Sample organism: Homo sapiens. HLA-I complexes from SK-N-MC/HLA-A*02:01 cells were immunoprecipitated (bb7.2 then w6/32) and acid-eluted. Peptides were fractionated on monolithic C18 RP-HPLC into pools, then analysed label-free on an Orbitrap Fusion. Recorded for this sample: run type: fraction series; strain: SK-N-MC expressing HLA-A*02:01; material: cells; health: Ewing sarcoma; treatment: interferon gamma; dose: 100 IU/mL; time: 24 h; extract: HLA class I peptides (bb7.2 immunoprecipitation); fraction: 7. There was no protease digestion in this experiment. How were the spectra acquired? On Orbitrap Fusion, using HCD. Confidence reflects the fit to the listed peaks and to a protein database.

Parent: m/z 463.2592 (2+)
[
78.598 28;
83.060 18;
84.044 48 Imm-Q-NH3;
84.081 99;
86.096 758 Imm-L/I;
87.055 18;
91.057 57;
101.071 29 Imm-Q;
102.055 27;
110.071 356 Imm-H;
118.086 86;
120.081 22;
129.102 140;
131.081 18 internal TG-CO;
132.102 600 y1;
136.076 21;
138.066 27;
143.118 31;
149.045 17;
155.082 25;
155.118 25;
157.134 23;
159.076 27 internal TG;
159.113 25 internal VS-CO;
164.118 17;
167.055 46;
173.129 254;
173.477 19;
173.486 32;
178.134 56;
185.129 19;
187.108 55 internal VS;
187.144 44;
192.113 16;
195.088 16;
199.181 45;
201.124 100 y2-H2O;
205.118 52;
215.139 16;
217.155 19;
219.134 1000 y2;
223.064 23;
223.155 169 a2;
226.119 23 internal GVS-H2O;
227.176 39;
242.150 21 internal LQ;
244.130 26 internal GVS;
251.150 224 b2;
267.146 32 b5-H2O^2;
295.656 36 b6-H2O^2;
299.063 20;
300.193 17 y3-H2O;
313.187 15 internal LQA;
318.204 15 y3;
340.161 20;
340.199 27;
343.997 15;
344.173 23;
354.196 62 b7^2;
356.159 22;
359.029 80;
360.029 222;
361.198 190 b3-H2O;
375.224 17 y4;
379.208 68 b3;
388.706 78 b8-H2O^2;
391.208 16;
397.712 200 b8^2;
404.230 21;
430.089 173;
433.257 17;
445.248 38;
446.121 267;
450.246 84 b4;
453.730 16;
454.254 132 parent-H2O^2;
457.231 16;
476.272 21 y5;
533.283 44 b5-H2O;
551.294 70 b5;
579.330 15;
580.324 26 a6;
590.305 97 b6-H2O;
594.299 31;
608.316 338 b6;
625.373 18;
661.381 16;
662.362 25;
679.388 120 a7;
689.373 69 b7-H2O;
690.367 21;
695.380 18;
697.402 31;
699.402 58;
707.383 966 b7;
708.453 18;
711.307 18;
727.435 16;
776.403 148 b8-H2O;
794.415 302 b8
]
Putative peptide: HLQATGVSL
Conf.: 99%
Theoretical neutral mass: 924.5029 Da
Share of listed intensity explained: 71%
Source protein: Cullin-3 (CUL3, Q13618)
Location: 490-498
Protein's organism: Homo sapiens
Precursor neutral mass: 924.504 Da
Order not shown by the fragments: H1-L2